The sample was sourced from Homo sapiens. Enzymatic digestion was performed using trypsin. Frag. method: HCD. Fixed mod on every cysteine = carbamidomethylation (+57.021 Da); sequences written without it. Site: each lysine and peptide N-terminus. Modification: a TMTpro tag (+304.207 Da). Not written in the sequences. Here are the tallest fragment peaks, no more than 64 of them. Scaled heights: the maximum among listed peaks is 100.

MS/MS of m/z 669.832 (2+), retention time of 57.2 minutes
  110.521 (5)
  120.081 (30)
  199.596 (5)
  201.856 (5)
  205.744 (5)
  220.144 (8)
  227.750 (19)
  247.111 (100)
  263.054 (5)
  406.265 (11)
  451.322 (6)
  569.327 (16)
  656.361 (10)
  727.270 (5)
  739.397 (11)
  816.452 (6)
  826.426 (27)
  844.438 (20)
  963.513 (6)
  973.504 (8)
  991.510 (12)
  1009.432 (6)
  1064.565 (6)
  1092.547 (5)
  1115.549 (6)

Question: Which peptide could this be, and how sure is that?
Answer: TYSTSFTPM
Match confidence: confident

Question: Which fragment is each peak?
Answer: 247.111 y2, 120.081 immonium F, 826.426 b5-H2O, 844.438 b5, 569.327 b2, 991.510 b6, 406.265 b1, 739.397 b4-H2O, 656.361 b3, 973.504 b6-H2O, 1064.565 a7, 963.513 a6, 1092.547 b7

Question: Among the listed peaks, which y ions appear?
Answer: y2.

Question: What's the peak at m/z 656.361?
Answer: The peak at m/z 656.361 is the ion b3, which here means the first 3 residues (TYS), charge 1+.

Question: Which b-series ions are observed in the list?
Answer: b1, b2, b3, b5, b6 and b7.